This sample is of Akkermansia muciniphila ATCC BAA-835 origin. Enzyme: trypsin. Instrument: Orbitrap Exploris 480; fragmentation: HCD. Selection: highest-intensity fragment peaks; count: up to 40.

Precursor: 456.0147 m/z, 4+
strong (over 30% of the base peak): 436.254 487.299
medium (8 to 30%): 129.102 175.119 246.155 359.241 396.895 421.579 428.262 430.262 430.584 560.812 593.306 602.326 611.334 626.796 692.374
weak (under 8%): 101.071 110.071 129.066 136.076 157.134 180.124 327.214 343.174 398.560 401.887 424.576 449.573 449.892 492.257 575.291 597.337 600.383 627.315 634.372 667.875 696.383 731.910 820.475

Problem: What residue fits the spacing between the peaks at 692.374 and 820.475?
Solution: Measured gap 128.101 versus residue mass 128.095: a match to lysine (K).

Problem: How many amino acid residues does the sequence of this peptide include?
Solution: Number of residues: 17.

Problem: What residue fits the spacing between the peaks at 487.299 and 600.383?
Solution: Peak-to-peak difference 113.084; matches leucine or isoleucine (L/I), residue mass 113.084.

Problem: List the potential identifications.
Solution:
1. ARTYTVKKGDTLGAIAR: firm

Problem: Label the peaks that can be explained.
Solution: 175.12 [y1] | 246.16 [y2] | 359.24 [y3] | 180.12 [y3++] | 487.30 [y5] | 600.38 [y6] | 492.26 [b4] | 593.31 [b5] | 692.37 [b6] | 820.48 [b7] | 560.81 [b10++] | 611.33 [b11++] | 667.88 [b12++] | 696.38 [b13++] | 731.91 [b14++] | 575.29 [b5-H2O] | 602.33 [b11-H2O++] | 101.07 [internal GA-CO] | 129.07 [internal GA] | 136.08 [Y immonium]